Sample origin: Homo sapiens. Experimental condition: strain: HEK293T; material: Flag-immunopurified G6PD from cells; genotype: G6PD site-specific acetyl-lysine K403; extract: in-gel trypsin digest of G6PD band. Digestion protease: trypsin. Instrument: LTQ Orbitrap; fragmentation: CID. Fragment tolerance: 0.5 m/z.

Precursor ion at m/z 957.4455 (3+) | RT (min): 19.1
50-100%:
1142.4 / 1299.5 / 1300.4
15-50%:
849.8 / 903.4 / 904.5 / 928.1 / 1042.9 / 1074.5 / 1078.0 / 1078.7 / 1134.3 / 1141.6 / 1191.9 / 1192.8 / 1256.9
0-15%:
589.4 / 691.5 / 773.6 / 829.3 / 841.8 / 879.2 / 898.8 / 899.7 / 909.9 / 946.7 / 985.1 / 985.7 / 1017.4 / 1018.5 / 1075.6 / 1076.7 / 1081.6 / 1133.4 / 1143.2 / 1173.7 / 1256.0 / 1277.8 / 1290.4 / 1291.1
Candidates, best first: not identified